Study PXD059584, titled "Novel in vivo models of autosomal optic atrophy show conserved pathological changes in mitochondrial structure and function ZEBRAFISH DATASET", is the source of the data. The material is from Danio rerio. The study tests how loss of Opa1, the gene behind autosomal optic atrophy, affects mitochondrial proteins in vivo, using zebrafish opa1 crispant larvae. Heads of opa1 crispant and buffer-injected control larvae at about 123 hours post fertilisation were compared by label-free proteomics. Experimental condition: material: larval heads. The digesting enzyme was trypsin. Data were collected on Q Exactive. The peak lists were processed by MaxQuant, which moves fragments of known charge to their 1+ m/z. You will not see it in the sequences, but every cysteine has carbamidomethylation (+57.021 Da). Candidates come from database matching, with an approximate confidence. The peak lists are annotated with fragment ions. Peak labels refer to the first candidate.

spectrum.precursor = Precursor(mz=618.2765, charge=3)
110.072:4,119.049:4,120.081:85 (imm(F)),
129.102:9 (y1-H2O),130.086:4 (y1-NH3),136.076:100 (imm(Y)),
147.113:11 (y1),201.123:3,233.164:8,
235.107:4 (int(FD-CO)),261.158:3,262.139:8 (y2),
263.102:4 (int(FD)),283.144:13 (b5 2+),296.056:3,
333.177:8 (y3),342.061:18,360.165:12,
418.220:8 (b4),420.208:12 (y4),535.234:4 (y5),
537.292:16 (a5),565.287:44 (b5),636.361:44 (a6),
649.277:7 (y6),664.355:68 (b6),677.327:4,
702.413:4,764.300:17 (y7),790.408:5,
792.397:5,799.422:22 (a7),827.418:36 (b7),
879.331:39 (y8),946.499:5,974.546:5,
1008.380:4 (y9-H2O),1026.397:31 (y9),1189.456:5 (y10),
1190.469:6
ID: RGFGFVYFDDNDSADK (confidence 0.99)
Modifications: none
Theoretical neutral mass: 1851.8064 Da
Precursor error: +0.7 ppm
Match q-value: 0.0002
From protein: Heterogeneous nuclear ribonucleoprotein A0,-like (hnrnpa0l, Q7ZU48)
Location: 138-153
Measured neutral mass: 1851.808 Da
Stretches of unproven order: R1-G4